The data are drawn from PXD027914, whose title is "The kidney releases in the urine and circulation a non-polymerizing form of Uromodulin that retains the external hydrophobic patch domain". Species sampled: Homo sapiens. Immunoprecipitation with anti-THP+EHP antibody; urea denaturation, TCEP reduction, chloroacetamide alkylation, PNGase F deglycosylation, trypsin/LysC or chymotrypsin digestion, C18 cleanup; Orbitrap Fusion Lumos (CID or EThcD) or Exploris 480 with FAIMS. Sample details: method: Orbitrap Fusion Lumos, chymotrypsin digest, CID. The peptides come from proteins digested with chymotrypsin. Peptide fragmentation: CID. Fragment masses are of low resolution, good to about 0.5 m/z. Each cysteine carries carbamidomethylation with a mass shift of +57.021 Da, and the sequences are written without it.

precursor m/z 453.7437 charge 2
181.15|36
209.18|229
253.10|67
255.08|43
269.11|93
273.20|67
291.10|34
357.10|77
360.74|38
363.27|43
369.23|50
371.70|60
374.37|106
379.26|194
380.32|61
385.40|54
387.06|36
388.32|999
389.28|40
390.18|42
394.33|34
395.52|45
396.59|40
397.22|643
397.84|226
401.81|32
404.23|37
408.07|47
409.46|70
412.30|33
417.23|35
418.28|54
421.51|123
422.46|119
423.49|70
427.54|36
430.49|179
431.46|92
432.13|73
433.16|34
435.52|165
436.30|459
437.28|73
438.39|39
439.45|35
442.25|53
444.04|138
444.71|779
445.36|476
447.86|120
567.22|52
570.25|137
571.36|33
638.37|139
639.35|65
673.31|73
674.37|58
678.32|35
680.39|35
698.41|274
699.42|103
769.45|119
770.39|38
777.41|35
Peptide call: HAKATEHL
Estimated probability: 99%
Precursor error: +1.0 ppm
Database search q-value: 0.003
Organism: Homo sapiens
Neutral mass: 905.473 Da
Order not fixed by the main ion series: A4-E6
Matched peaks: 181.15 = a2, 209.18 = b2, 269.11 = y2, 388.32 = b7++, 390.18 = b4-H2O, 444.71 = precursor-H2O++, 570.25 = y5, 571.36 = y5 iso1, 638.37 = b6, 639.35 = b6 iso1, 680.39 = y6-H2O, 698.41 = y6, 699.42 = y6 iso1, 769.45 = y7, 770.39 = y7 iso1